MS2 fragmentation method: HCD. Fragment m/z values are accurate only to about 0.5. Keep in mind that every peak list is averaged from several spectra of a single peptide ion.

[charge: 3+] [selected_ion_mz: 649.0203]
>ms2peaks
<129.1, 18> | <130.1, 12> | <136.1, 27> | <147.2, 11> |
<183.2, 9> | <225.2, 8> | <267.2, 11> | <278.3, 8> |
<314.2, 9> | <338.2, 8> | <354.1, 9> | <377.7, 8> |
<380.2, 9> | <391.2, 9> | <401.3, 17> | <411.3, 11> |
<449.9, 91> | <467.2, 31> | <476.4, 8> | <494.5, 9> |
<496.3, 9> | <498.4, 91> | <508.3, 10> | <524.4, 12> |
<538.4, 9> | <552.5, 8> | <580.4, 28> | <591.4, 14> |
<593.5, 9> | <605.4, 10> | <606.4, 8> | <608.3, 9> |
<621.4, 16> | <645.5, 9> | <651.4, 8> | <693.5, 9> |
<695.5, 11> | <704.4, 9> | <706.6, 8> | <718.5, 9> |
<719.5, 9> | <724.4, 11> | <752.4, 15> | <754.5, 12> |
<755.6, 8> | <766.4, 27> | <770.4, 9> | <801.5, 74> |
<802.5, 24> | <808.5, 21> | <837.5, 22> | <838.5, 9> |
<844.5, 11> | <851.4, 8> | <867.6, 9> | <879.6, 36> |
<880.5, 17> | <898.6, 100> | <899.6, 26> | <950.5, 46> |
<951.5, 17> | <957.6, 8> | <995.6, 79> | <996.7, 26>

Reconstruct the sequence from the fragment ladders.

Precursor record: m/z 649.0203 | charge 3+ | neutral mass 1944.039 Da.

y series (read from the C-terminus; start 19.018, water plus a proton):
y1 147.2: +128.2 = K/Q
y2 278.3: +131.1 = M
y3 391.2: +112.9 = L/I
y5 591.4: +200.2 = a gap, perhaps A + E, or C + P, or L/I + S, or T + V
y6 704.4: +113.0 = L/I
y7 801.5: +97.1 = P
y8 898.6: +97.1 = P
y9 995.6: +97.0 = P
MH+ minus the last y ion: 949.4 = a gap that this step does not resolve

b series, read from the N-terminus, starting from a proton (1.007):
b(n) 338.2: +337.2 = a gap that this step does not resolve
b(n) 467.2: +129.0 = E
b(n) 580.4: +113.2 = L/I
b(n) 693.5: +113.1 = L/I
b(n) 808.5: +115.0 = D
b(n) 879.6: +71.1 = A
b(n) 950.5: +70.9 = A

Result: <337.2>ELLDAAPPPL<200.2>LM(K/Q), incomplete where a mass is shown. Leu and Ile weigh the same, so both are written L.

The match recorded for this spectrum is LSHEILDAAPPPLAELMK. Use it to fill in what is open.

LSH accounts for the 337.2 gap (calc. 337.175).
AE accounts for the 200.2 gap (calc. 200.080).
Its calculated mass is 1944.039 Da, and the precursor gives 1944.039.

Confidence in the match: very high, 99%
Peaks accounted for: 147.2 is y1; 278.3 is y2; 391.2 is y3; 591.4 is y5; 704.4 is y6; 801.5 is y7; 401.3 is y7(2+); 898.6 is y8; 449.9 is y8(2+); 995.6 is y9; 498.4 is y9(2+); 338.2 is b3; 467.2 is b4; 580.4 is b5; 693.5 is b6; 808.5 is b7; 879.6 is b8; 950.5 is b9; 524.4 is b10(2+); 621.4 is b12(2+); 129.1 is y1-18; 183.2 is b2-18; 851.4 is a8; 802.5 is y7+i; 899.6 is y8+i; 951.5 is b9+i; 996.7 is y9+i